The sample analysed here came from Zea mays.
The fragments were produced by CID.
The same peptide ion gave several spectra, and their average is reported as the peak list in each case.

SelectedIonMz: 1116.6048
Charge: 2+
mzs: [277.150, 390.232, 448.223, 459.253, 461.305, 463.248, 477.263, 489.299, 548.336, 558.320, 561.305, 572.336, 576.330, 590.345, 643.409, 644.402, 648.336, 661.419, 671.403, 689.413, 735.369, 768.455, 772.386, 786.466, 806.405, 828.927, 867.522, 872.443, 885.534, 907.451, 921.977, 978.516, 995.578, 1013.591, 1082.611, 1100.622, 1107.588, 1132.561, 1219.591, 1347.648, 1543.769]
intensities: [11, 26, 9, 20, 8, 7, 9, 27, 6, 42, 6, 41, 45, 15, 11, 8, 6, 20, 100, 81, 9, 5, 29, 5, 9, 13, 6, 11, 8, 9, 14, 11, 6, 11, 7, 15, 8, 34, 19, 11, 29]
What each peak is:
671.403  b(6)-H2O
689.413  b(6)
576.330  b(5)
558.320  b(5)-H2O
1132.561  y(11)
772.386  y(15)^2
1543.769  y(15)
489.299  b(4)
390.232  b(3)
661.419  a(6)
1219.591  y(12)
1100.622  b(10)
921.977  y(18)^2
828.927  y(16)^2
1347.648  y(13)
872.443  y(17)^2
277.150  b(2)
1013.591  b(9)
448.223  y(3)
735.369  y(6)
806.405  y(7)
907.451  y(8)
885.534  b(8)
461.305  a(4)
1107.588  p-H2O^2
1082.611  b(10)-H2O
995.578  b(9)-H2O
548.336  a(5)
648.336  y(5)
561.305  y(4)
867.522  b(8)-H2O
786.466  b(7)
768.455  b(7)-H2O
Possible identities:
#1 YLIVSLPVQSPGATASSLWSR, 99%
Share of listed intensity explained: 84% | Bonds covered: 15 of 20